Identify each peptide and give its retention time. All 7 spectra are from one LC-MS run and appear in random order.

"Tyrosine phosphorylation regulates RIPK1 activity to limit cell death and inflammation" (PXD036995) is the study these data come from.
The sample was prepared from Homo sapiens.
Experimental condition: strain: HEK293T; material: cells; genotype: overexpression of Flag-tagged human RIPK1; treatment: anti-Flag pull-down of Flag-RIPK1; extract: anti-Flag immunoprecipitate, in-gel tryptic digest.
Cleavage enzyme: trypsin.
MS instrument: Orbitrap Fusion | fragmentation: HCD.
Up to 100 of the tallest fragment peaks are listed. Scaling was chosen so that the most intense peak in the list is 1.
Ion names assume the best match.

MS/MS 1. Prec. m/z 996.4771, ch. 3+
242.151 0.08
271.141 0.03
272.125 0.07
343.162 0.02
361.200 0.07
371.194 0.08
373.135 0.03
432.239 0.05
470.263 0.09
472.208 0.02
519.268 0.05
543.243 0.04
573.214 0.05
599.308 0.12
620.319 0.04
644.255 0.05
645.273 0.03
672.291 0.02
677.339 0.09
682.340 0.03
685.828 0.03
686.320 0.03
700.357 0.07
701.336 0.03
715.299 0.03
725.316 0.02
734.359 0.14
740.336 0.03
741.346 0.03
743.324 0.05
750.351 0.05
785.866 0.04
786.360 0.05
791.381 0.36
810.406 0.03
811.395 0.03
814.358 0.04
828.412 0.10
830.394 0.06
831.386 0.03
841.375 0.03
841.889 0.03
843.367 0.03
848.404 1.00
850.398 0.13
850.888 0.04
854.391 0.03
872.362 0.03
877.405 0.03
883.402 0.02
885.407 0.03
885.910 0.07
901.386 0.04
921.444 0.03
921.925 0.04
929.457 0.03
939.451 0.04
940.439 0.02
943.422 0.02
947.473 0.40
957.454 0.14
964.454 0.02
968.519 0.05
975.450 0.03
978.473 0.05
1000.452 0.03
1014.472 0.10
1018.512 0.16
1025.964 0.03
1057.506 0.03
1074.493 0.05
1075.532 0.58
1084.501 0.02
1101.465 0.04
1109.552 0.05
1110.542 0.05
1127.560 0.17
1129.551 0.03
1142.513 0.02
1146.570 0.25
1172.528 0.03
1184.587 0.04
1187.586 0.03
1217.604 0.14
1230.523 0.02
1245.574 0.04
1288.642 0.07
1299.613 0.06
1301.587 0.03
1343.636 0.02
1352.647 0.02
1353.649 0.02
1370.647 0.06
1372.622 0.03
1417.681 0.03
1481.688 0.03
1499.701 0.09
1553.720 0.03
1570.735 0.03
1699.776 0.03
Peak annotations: 361.200 y2, 432.239 y3, 519.268 y4, 620.319 y5, 677.339 y6, 734.359 y7, 791.381 y8, 848.404 y9, 947.473 y10, 1018.512 y11, 1075.532 y12, 1146.570 y13, 1217.604 y14, 1288.642 y15, 1417.681 y16, 242.151 b2, 371.194 b3, 470.263 b4, 599.308 b5, 700.357 b6, 828.412 b7, 957.454 b8, 1014.472 b9, 1127.560 b10, 1184.587 b11, 1299.613 b12, 1370.647 b13, 1499.701 b14, 1570.735 b15, 1699.776 b16, 830.394 y9-H2O, 831.386 y9-NH3, 929.457 y10-H2O, 1129.551 y13-NH3, 921.925 y21-H2O(2+), 978.473 y22-H2O(2+), 682.340 b6-H2O, 810.406 b7-H2O, 811.395 b7-NH3, 939.451 b8-H2O, 940.439 b8-NH3, 1109.552 b10-H2O, 1110.542 b10-NH3, 1352.647 b13-H2O, 1481.688 b14-H2O, 1553.720 b15-NH3, 271.141 int(AAAG), 272.125 int(AEA), 343.162 int(GLGD), 373.135 int(GDAE), 1353.649 b13-H2O 13C
Sequence: LQEVETQEGLGDAEAEAAAGAVGGGGTSAWR
ID confidence: 99%
Runners-up: nothing close
Recorded at 72.9 min

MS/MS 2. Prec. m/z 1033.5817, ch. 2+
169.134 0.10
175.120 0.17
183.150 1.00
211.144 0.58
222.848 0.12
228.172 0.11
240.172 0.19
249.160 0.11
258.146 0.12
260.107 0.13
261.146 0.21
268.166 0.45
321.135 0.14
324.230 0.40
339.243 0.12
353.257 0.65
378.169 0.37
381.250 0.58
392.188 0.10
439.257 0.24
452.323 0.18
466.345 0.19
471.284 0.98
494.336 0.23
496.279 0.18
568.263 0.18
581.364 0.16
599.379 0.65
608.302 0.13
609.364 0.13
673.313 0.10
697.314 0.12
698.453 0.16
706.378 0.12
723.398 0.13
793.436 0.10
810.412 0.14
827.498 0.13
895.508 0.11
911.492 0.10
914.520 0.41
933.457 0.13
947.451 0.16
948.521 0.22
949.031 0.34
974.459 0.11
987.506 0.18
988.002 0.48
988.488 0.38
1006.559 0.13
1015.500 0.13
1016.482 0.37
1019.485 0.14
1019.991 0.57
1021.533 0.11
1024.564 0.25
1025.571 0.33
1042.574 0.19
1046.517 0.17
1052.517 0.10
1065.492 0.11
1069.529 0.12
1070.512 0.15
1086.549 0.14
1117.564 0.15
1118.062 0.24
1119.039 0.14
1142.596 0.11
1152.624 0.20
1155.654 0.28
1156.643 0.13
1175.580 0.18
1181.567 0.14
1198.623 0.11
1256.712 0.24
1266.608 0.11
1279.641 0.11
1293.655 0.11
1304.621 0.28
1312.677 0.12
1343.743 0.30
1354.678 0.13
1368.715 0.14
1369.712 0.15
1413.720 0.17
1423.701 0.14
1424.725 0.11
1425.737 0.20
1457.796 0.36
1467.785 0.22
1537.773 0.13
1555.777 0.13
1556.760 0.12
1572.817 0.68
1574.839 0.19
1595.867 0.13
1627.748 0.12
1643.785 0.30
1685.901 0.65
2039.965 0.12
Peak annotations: 261.146 y2, 471.284 y4, 599.379 y5, 698.453 y6, 827.498 y7, 914.520 y8, 1042.574 y9, 1155.654 y10, 1256.712 y11, 1343.743 y12, 1457.796 y13, 1572.817 y14, 1685.901 y15, 948.521 y17(2+), 268.166 b3, 381.250 b4, 494.336 b5, 609.364 b6, 723.398 b7, 911.492 b9, 1024.564 b10, 1152.624 b11, 1368.715 b13, 1467.785 b14, 1595.867 b15, 581.364 y5-H2O, 1025.571 y9-NH3, 1555.777 y14-NH3, 706.378 b7-NH3, 1006.559 b10-H2O, 240.172 a3, 353.257 a4, 324.230 int(PIL), 339.243 int(KPI), 439.257 int(PILD), 452.323 int(KPIL), 1369.712 b13 13C
Sequence: IGPILDNSTLQSEVKPILE
ID confidence: 99%
Runners-up: nothing close
Recorded at 88.5 min

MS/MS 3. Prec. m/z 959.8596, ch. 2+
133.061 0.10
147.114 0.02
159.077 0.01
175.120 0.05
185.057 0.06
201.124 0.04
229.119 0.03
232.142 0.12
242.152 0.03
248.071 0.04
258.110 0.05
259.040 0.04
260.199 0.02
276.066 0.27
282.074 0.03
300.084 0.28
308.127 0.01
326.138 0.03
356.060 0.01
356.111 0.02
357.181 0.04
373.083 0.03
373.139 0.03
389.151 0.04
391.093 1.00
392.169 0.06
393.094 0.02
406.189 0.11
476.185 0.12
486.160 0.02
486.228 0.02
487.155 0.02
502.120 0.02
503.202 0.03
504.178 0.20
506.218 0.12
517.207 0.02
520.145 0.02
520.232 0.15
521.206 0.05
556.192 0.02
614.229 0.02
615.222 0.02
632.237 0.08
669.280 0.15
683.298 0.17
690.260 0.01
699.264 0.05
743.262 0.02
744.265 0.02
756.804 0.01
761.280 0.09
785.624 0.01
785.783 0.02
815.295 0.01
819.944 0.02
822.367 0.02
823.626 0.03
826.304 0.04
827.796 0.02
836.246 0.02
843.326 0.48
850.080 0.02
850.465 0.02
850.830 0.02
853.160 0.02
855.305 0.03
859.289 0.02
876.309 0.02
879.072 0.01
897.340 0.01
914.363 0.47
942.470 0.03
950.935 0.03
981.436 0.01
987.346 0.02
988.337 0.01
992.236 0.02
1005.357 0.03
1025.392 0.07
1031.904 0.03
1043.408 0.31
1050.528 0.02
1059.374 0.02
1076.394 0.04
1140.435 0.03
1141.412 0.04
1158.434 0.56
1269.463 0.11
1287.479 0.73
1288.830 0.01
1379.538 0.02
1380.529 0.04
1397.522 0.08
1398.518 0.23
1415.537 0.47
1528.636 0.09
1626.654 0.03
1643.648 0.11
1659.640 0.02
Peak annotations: 175.120 y1, 232.142 y2, 406.189 y3, 520.232 y4, 683.298 y5, 843.326 y6, 914.363 y7, 1043.408 y8, 1158.434 y9, 1287.479 y10, 1415.537 y11, 1643.648 y13, 276.066 b2, 391.093 b3, 504.178 b4, 632.237 b5, 761.280 b6, 876.309 b7, 1005.357 b8, 1076.394 b9, 503.202 y4-NH3, 826.304 y6-NH3, 897.340 y7-NH3, 1025.392 y8-H2O, 1140.435 y9-H2O, 1141.412 y9-NH3, 1269.463 y10-H2O, 1397.522 y11-H2O, 1398.518 y11-NH3, 699.264 y11-H2O(2+), 373.083 b3-H2O, 614.229 b5-H2O, 859.289 b7-NH3, 987.346 b8-H2O, 248.071 a2, 476.185 a4, 201.124 int(DL-CO), 229.119 int(DL), 242.152 int(LQ), 258.110 int(QE), 357.181 int(DLQ), 373.139 int(QED), 389.151 int(C[Carbamidomethyl]DL), 517.207 int(C[Carbamidomethyl]DLQ)
Sequence: DC[Carbamidomethyl]DLQEDEAC[Carbamidomethyl]YNC[Propionamide]GR
ID confidence: 90%
Runners-up: nothing close
Recorded at 38.6 min

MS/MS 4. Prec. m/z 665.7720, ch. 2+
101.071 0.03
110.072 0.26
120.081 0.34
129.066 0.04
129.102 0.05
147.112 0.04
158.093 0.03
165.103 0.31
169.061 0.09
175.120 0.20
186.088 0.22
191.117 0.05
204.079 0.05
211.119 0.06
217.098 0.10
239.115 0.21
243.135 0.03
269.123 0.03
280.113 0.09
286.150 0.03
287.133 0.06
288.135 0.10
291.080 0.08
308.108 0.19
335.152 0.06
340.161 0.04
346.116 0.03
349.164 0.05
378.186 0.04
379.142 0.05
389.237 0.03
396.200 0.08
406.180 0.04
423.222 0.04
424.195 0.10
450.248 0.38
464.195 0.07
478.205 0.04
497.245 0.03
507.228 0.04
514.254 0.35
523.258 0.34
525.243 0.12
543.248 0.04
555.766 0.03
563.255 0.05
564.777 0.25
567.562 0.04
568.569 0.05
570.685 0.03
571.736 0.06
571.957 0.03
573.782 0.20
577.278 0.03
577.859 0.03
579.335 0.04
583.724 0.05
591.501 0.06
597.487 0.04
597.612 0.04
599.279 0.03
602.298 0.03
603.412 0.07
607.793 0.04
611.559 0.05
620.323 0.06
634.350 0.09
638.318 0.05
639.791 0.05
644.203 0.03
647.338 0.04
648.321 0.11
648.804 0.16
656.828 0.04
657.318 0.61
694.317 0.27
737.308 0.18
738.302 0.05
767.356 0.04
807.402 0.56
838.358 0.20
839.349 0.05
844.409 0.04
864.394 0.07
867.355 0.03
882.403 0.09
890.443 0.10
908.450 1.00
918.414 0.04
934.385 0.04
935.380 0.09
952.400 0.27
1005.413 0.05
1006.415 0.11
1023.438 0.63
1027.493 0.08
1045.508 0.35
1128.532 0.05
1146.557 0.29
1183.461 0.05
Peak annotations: 175.120 y1, 335.152 y2, 464.195 y3, 563.255 y4, 737.308 y5, 838.358 y6, 952.400 y7, 1023.438 y8, 1183.461 y9, 308.108 b2, 379.142 b3, 867.355 b7, 158.093 y1-NH3, 934.385 y7-H2O, 935.380 y7-NH3, 1005.413 y8-H2O, 1006.415 y8-NH3, 583.724 y9-NH3(2+), 280.113 a2, 269.123 int(ANT-H2O), 287.133 int(ANT), 120.081 F immonium
Sequence: FC[Carbamidomethyl]ANTC[Propionamide]VEC[Carbamidomethyl]R
ID confidence: 90%
Runners-up: nothing close
Recorded at 32.0 min

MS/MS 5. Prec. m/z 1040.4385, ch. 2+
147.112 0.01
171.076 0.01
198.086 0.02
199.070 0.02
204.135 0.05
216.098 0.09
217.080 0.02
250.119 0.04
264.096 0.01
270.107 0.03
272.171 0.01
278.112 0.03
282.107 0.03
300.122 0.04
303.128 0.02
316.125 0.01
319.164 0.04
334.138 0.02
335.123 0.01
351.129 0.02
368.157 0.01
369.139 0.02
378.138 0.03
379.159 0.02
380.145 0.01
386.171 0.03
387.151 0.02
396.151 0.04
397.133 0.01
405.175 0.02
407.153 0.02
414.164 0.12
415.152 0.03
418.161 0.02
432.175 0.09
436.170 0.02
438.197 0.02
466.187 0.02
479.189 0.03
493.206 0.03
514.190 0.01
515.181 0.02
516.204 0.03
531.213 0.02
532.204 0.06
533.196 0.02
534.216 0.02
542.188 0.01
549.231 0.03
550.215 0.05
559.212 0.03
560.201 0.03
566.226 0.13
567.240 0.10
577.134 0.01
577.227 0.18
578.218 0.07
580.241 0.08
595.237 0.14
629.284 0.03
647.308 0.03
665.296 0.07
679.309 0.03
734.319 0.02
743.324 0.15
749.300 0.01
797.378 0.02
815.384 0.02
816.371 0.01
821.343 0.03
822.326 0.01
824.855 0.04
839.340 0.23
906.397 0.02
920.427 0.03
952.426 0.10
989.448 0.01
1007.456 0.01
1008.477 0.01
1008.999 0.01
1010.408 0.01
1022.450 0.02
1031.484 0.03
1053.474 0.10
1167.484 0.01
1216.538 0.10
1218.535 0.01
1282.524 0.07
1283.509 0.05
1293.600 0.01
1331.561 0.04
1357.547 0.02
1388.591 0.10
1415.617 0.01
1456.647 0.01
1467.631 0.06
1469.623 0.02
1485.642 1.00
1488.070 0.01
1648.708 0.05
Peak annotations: 147.112 y1, 204.135 y2, 319.164 y3, 479.189 y4, 566.226 y5, 665.296 y6, 839.340 y7, 952.426 y8, 1053.474 y9, 1216.538 y10, 1331.561 y11, 1388.591 y12, 1485.642 y13, 743.324 y13(2+), 1648.708 y14, 824.855 y14(2+), 217.080 b2, 432.175 b4, 595.237 b5, 1467.631 y13-H2O, 734.319 y13-H2O(2+), 199.070 b2-H2O, 300.122 b3-H2O, 414.164 b4-H2O, 415.152 b4-NH3, 577.227 b5-H2O, 567.240 a5, 198.086 int(TN-H2O), 216.098 int(TN), 250.119 int(NY-CO), 270.107 int(PGD), 278.112 int(NY), 380.145 int(DYT), 647.308 int(PGDYTL)
Sequence: ESTNYPGDYTLC[Propionamide]VSC[Carbamidomethyl]DGK
ID confidence: 90%
Runners-up: nothing close
Recorded at 53.2 min

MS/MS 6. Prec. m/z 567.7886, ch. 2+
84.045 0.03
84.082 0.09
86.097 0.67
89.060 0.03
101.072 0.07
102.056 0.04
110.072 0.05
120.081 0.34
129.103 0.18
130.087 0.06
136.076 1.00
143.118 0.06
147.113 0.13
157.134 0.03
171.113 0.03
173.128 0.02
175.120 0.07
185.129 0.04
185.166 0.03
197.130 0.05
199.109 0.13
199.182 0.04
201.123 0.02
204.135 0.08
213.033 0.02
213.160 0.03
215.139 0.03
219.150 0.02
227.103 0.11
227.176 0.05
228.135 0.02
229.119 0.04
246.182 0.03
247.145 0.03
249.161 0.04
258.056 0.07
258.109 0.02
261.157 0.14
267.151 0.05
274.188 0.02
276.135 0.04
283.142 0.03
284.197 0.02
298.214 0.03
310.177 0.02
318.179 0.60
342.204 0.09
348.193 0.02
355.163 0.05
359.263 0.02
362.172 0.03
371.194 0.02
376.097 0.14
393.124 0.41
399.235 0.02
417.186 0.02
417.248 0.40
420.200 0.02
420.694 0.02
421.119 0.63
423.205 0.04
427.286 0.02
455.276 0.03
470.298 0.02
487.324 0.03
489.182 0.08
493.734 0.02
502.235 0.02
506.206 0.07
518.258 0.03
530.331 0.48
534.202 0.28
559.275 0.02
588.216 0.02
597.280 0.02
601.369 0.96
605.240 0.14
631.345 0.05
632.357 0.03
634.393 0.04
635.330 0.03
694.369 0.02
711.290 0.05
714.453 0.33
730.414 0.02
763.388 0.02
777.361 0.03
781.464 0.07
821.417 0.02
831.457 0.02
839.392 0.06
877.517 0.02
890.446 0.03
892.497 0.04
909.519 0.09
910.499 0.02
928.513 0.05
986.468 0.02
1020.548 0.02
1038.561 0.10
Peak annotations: 147.113 y1, 204.135 y2, 261.157 y3, 318.179 y4, 417.248 y5, 530.331 y6, 601.369 y7, 714.453 y8, 877.517 y9, 258.056 b2, 421.119 b3, 534.202 b4, 605.240 b5, 129.103 y1-H2O, 130.087 y1-NH3, 588.216 b5-NH3, 393.124 a3, 506.206 a4, 559.275 precursor-NH3(2+), 157.134 int(LA-CO), 185.129 int(LA), 185.166 int(LV-CO), 213.160 int(LV), 284.197 int(ALV), 298.214 int(LAL), 348.193 int(YLA), 84.082 K-NH3 immonium, 86.097 L/I immonium, 136.076 Y immonium
Sequence: C[Carbamidomethyl]N[Ammonia-loss]YLALVGGGK
ID confidence: 90%
Runners-up: nothing close
Recorded at 88.7 min

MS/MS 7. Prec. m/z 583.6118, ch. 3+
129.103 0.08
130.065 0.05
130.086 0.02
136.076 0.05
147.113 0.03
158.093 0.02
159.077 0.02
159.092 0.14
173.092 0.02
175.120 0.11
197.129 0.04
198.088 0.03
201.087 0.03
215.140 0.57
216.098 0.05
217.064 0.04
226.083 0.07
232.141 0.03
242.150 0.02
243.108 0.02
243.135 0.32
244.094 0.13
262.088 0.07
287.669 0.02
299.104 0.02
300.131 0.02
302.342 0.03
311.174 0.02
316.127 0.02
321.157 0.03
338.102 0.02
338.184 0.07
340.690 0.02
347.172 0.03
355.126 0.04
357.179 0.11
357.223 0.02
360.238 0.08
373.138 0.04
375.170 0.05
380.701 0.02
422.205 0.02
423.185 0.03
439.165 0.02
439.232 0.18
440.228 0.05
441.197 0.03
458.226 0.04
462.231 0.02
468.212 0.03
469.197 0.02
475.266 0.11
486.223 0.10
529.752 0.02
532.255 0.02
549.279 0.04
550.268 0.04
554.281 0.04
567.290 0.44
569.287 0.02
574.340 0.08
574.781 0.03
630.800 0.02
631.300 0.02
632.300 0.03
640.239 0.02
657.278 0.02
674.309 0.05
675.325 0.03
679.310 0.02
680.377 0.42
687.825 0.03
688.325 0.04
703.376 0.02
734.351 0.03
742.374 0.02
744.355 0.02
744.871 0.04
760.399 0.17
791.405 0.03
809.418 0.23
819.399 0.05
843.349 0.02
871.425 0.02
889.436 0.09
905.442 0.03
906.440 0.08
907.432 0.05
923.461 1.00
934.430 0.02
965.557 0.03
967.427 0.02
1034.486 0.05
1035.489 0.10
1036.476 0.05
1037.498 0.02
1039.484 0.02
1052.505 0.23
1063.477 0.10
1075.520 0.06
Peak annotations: 147.113 y1, 360.238 y3, 475.266 y4, 574.340 y5, 287.669 y5(2+), 703.376 y6, 760.399 y7, 380.701 y7(2+), 889.436 y8, 1075.520 y9, 630.800 y11(2+), 687.825 y12(2+), 744.355 y13(2+), 262.088 b2, 375.170 b3, 129.103 y1-H2O, 130.086 y1-NH3, 742.374 y7-H2O, 871.425 y8-H2O, 529.752 y9-NH3(2+), 679.310 y12-NH3(2+), 198.088 b2-CH4SO, 311.174 b3-CH4SO, 657.278 b6-NH3, 843.349 b7-NH3, 347.172 a3, 159.092 W immonium, 631.300 y11(2+) 13C, 688.325 y12(2+) 13C
Sequence: M[Oxidation]NINGQWEGEVN[Deamidated]GRK
ID confidence: 99%
Runners-up: nothing close
Recorded at 34.9 min